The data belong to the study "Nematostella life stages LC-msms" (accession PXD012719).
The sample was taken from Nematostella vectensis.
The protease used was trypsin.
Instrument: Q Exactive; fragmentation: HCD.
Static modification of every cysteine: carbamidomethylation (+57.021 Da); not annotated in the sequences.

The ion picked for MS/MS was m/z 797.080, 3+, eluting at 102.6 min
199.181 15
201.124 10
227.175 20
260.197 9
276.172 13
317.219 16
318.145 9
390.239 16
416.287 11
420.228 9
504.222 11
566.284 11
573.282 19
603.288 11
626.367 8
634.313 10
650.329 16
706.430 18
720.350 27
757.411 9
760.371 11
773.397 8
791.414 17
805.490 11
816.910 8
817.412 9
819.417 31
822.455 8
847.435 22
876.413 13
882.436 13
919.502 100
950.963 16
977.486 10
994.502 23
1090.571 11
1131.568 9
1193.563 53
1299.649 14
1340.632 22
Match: LLYVHMLGYPAHFGQLECLK
Confidence: very strong
PTMs: only the fixed ones | Formula: C112H169N27O27S2 | Calculated monoisotopic mass: 2388.2123 Da | Explained intensity: 38% | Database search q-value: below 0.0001 | Protein: Clathrin/coatomer adaptor adaptin-like N-terminal domain-containing protein (NEMVEDRAFT_v1g102295, A7S2T7) | Residues: 53-72 | Order not fixed by the main ion series: G8-Y9, P10-A11, G14-E17, L19-K20
Assignments:
* 260.197 = y2
* 420.228 = y3
* 847.435 = y7
* 994.502 = y8
* 1131.568 = y9
* 566.284 = y9^2
* 1299.649 = y11
* 650.329 = y11^2
* 760.371 = y13^2
* 816.910 = y14^2
* 882.436 = y15^2
* 950.963 = y16^2
* 227.175 = b2
* 390.239 = b3
* 626.367 = b5
* 757.411 = b6
* 1090.571 = b9
* 199.181 = a2
* 318.145 = int GYP
* 817.412 = y14^2+i